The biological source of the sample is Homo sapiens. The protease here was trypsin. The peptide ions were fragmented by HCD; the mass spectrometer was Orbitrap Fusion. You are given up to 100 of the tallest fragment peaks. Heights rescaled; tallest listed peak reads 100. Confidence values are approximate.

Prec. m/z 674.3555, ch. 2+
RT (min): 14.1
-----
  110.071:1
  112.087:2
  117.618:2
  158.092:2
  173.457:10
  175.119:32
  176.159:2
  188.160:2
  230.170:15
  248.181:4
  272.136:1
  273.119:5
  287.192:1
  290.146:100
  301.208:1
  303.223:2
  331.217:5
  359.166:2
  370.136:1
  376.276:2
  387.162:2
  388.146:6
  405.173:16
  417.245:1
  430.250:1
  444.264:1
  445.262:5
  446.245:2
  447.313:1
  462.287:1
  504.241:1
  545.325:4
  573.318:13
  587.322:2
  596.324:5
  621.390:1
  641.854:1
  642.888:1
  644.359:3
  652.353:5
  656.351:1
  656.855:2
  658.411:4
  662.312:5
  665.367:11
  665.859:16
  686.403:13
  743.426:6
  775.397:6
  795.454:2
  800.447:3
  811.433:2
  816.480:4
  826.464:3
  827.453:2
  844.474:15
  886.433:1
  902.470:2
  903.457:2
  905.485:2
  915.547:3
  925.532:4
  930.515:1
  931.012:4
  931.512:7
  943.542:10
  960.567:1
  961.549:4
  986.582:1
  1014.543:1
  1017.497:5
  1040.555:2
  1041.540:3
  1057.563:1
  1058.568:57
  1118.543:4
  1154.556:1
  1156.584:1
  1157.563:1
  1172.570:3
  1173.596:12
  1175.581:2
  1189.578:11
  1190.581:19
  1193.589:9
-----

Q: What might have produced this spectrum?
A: (+229.16)-TNQIGTVN(+0.98)DR
Confidence: firm

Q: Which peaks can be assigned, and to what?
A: {"112.09": "imm. R-NH3", "158.09": "y1-NH3", "175.12": "y1", "230.17": "cleaved tag", "272.14": "y2-H2O", "273.12": "y2-NH3", "290.15": "y2", "303.22": "a1", "331.22": "b1", "387.16": "y3-H2O", "388.15": "y3-NH3", "405.17": "y3", "445.26": "b2", "504.24": "y4", "545.33": "a3", "573.32": "b3", "658.41": "a4", "662.31": "y6", "686.40": "b4", "743.43": "b5", "775.40": "y7", "816.48": "a6", "826.46": "b6-H2O", "827.45": "b6-NH3", "844.47": "b6", "886.43": "y8-NH3", "903.46": "y8", "915.55": "a7", "925.53": "b7-H2O", "943.54": "b7", "1017.50": "y9", "1040.56": "b8-H2O", "1041.54": "b8-NH3", "1058.57": "b8", "1173.60": "b9"}

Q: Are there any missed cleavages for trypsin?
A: It has none.

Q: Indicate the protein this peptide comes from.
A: IST1 homolog (IST1, P53990), residues 138 to 147.

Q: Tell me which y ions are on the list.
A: y1, y2, y3, y4, y6, y7, y8 and y9.